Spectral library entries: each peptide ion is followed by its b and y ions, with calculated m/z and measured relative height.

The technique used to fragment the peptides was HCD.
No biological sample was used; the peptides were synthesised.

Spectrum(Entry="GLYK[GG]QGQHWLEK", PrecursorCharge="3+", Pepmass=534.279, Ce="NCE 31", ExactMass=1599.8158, mass_to_charge=[147.113, 171.113, 276.155, 334.176, 356.692, 389.239, 449.233, 513.262, 513.759, 575.319, 576.314, 634.331, 663.341, 704.373, 712.378, 715.862, 727.862, 772.404, 840.436, 889.453, 897.458, 1025.516, 1026.512], intensity=[0.150, 0.160, 0.120, 0.020, 0.040, 0.080, 0.080, 0.080, 0.050, 0.130, 0.050, 0.480, 0.010, 0.010, 0.100, 1.000, 0.010, 0.030, 0.010, 0.020, 0.140, 0.100, 0.060], label=["y1", "b2", "y2", "b3", "y5^2", "y3", "y7^2", "y8^2", "b8^2", "y4", "b4", "y9^2", "b10^2", "b5", "y5", "y10^2", "b11^2", "y11^2", "y6", "b7", "y7", "y8", "b8"])

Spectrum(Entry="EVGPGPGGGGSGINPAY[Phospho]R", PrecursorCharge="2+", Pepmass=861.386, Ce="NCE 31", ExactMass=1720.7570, mass_to_charge=[175.119, 418.149, 489.186, 586.238, 641.782, 651.310, 670.293, 700.281, 718.820, 747.330, 796.865, 813.365, 852.385, 870.387, 909.406, 957.419, 1014.440, 1022.490, 1071.462, 1128.483, 1136.533, 1185.505, 1282.558, 1339.579], intensity=[0.080, 0.050, 0.030, 0.480, 0.570, 0.030, 0.160, 0.260, 1.000, 0.980, 0.030, 0.040, 0.120, 0.130, 0.010, 0.090, 0.120, 0.010, 0.170, 0.200, 0.030, 0.140, 0.230, 0.110], label=["y1", "y2", "y3", "y4", "y13^2", "b8", "y14^2", "y5", "y15^2", "y16^2", "y17^2", "y6", "b11", "y7", "b12", "y8", "y9", "b13", "y10", "y11", "b14", "y12", "y13", "y14"])

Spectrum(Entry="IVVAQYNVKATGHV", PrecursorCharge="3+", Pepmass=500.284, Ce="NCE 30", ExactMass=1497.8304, mass_to_charge=[118.086, 213.160, 255.145, 312.167, 312.228, 413.214, 484.251, 494.764, 558.793, 594.312, 612.346, 643.846, 693.380, 711.415, 825.458, 988.521, 1116.580, 1187.617], intensity=[0.020, 0.700, 0.110, 0.070, 0.050, 0.090, 0.140, 0.180, 0.290, 0.850, 0.200, 1.000, 0.140, 0.080, 0.170, 0.220, 0.040, 0.040], label=["y1", "b2", "y2", "y3", "b3", "y4", "y5", "y9^2", "y10^2", "y11^2", "y6", "y12^2", "y13^2", "y7", "y8", "y9", "y10", "y11"])

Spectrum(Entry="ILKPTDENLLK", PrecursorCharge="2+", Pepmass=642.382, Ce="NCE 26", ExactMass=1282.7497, mass_to_charge=[147.113, 227.175, 260.197, 355.270, 465.251, 529.298, 585.840, 616.366, 832.441, 911.483, 929.494, 1024.567, 1057.589, 1137.651], intensity=[0.054, 0.089, 0.036, 0.054, 0.036, 0.643, 0.089, 0.036, 0.018, 0.036, 1.000, 0.018, 0.107, 0.018], label=["y1", "b2", "y2", "b3", "y8^2", "y9^2", "y10^2", "y5", "y7", "b8", "y8", "b9", "y9", "b10"])

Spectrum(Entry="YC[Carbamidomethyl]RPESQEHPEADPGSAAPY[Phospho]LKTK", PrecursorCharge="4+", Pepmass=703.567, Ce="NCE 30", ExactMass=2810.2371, mass_to_charge=[147.113, 248.160, 376.255, 415.215, 450.733, 480.202, 486.252, 489.340, 533.888, 566.239, 585.246, 594.249, 606.805, 614.257, 707.296, 732.369, 742.815, 800.328, 812.885, 829.422, 848.855, 877.365, 900.459, 920.881, 921.388, 956.400, 971.496, 991.919, 1050.431, 1058.528, 1187.490], intensity=[0.020, 0.020, 0.020, 0.610, 0.180, 0.010, 0.040, 0.030, 0.050, 0.020, 0.020, 0.060, 0.030, 0.040, 0.060, 0.050, 0.050, 1.000, 0.010, 1.000, 0.020, 0.330, 0.140, 0.290, 0.300, 0.260, 0.050, 0.130, 0.030, 0.010, 0.090], label=["y1", "y2", "y3", "y6^2", "y7^2", "b3", "y8^2", "y4", "b13^3", "b14^3", "b15^3", "b9^2", "y11^2", "b16^3", "b11^2", "y5", "b12^2", "b13^2", "y15^2", "y6", "b14^2", "b15^2", "y7", "b16^2", "b7", "b17^2", "y8", "b18^2", "b8", "y9", "b9"])

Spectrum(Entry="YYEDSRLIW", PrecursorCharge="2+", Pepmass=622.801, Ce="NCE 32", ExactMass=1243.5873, mass_to_charge=[205.097, 318.181, 327.134, 407.672, 456.177, 464.214, 587.366, 674.398, 789.425, 814.337, 918.468, 927.421, 1040.505, 1081.531], intensity=[0.200, 0.030, 0.140, 0.040, 0.010, 0.010, 0.020, 0.430, 0.320, 0.100, 1.000, 0.150, 0.150, 0.340], label=["y1", "y2", "b2", "b6^2", "b3", "b7^2", "y4", "y5", "y6", "b6", "y7", "b7", "b8", "y8"])

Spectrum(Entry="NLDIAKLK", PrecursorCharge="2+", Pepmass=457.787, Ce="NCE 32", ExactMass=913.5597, mass_to_charge=[147.113, 228.134, 260.197, 286.710, 343.161, 344.224, 388.292, 400.766, 456.245, 459.329, 527.282, 572.413, 687.440, 768.461, 800.524], intensity=[0.120, 0.350, 0.150, 0.020, 0.140, 0.020, 0.130, 0.090, 0.020, 0.290, 0.010, 0.310, 1.000, 0.020, 0.070], label=["y1", "b2", "y2", "y5^2", "b3", "y6^2", "y3", "y7^2", "b4", "y4", "b5", "y5", "y6", "b7", "y7"])

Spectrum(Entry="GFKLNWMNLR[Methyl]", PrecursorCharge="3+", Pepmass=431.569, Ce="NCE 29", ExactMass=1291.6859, mass_to_charge=[189.135, 205.097, 302.219, 416.262, 446.276, 544.805, 547.302, 560.319, 733.381, 746.398, 847.424, 960.508], intensity=[0.210, 0.070, 0.180, 1.000, 0.080, 0.100, 0.400, 0.130, 0.080, 0.140, 0.060, 0.030], label=["y1", "b2", "y2", "y3", "b4", "y8^2", "y4", "b5", "y5", "b6", "y6", "y7"])

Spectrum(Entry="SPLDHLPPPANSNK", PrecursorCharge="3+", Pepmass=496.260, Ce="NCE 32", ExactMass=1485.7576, mass_to_charge=[131.081, 147.113, 185.092, 261.156, 275.635, 315.664, 332.177, 348.188, 364.190, 380.703, 412.717, 429.229, 462.231, 533.268, 550.262, 630.321, 663.346, 727.373, 760.399, 824.426], intensity=[0.020, 0.100, 0.100, 0.030, 0.020, 0.090, 0.080, 0.020, 0.410, 0.240, 0.450, 0.090, 0.090, 0.180, 0.350, 1.000, 0.540, 0.710, 0.110, 0.500], label=["y2^2", "y1", "b2", "y2", "b5^2", "y6^2", "b6^2", "y3", "y7^2", "b7^2", "y8^2", "b8^2", "y4", "y5", "b5", "y6", "b6", "y7", "b7", "y8"])

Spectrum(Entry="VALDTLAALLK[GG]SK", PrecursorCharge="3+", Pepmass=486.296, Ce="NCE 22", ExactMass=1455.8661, mass_to_charge=[147.113, 171.113, 234.145, 284.197, 295.187, 351.729, 387.248, 399.224, 422.766, 476.283, 500.271, 529.832, 587.346, 589.367, 613.356, 643.888, 679.406, 684.393, 702.451, 755.430, 773.488, 844.525, 868.514], intensity=[0.050, 0.410, 0.240, 0.050, 0.130, 0.220, 0.170, 0.030, 0.080, 0.790, 0.130, 0.050, 0.130, 1.000, 0.180, 0.900, 0.420, 0.290, 0.430, 0.460, 0.320, 0.230, 0.250], label=["y1", "b2", "y2", "b3", "y4^2", "y5^2", "y6^2", "b4", "y7^2", "y3", "b5", "y9^2", "y10^2", "y4", "b6", "y11^2", "y12^2", "b7", "y5", "b8", "y6", "y7", "b9"])